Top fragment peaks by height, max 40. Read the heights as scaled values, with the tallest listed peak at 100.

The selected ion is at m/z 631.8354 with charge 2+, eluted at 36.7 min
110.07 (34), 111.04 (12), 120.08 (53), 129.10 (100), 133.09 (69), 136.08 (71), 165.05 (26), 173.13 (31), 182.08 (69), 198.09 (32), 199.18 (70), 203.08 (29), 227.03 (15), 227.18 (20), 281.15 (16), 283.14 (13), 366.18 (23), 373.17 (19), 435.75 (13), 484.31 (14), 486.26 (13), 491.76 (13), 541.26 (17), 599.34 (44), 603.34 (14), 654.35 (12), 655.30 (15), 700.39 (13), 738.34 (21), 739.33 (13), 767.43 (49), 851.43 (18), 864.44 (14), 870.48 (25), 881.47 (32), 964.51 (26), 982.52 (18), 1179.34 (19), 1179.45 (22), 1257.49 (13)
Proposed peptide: ILKEDPANTVY
Est. probability: 0.99
Close rivals: none close
Chemical formula: C57H91N13O19
Theoretical neutral mass: 1261.6554 Da
Error: +0.7 ppm
Share of listed intensity explained: 44%
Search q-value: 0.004
Protein match: SLAM family member 7 (SLAMF7, Q9NQ25)
Position in protein: 294-304
Observed mass: 1261.656 Da
Stretches of unproven order: K3-E4, P6-A7
Annotation:
110.07 34 ?
111.04 12 ?
120.08 53 ?
129.10 100 ?
133.09 69 ?
136.08 71 Y immonium
165.05 26 ?
173.13 31 ?
182.08 69 y1
198.09 32 ?
199.18 70 a2
203.08 29 ?
227.03 15 ?
227.18 20 b2
281.15 16 y2
283.14 13 internal-PAN
366.18 23 ?
373.17 19 internal-KED
435.75 13 ?
484.31 14 b4
486.26 13 internal-LKED
491.76 13 b9++
541.26 17 ?
599.34 44 b5
603.34 14 ?
654.35 12 ?
655.30 15 ?
700.39 13 ?
738.34 21 ?
739.33 13 ?
767.43 49 b7
851.43 18 ?
864.44 14 b8-NH3
870.48 25 ?
881.47 32 b8
964.51 26 b9-H2O
982.52 18 b9
1179.34 19 ?
1179.45 22 ?
1257.49 13 ?

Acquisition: The specimen is from Homo sapiens. Sample details: material: lung tumor tissue; clinical group: non-small cell lung carcinoma; extract: MHC class I immunoprecipitation (W6/32), eluted peptides. Digestion: none; peptides measured without protease treatment. Measured on orbitrap.